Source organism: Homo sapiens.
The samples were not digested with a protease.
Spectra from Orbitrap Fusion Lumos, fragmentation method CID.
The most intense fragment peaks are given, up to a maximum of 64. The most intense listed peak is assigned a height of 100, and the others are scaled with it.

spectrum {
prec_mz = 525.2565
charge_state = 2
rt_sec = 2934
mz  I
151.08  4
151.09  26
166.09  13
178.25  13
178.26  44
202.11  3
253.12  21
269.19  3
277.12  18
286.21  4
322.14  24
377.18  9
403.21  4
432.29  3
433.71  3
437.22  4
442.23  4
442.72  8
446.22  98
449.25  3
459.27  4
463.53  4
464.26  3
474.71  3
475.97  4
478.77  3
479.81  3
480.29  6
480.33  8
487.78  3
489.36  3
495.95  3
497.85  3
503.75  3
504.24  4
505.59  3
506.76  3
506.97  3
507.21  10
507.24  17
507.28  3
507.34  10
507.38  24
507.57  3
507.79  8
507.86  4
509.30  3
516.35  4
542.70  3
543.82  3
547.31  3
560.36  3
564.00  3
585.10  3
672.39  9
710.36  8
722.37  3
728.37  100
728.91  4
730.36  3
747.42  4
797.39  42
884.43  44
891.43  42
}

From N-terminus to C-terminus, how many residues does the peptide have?
Length: 9 residues.

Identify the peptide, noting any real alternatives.
* SAYPHQLSF [0.99]

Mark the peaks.
166.09 is y1; 253.12 is y2; 728.37 is y6; 891.43 is y7; 446.22 is y7++; 322.14 is b3; 797.39 is b7; 884.43 is b8; 442.72 is b8++; 710.36 is y6-H2O; 437.22 is y7-H2O++; 433.71 is b8-H2O++

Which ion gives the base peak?
m/z 728.37 is y6: the last 6 residues (PHQLSF), charge 1+.

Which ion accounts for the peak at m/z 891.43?
The peak at m/z 891.43 is the ion y7, which here means the last 7 residues (YPHQLSF), charge 1+.

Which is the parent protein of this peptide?
Sodium/potassium/calcium exchanger 3 (SLC24A3, Q9HC58), residues 317 to 325.

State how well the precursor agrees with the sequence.
m/z calculated: 525.2562. Resulting error: +0.6 ppm.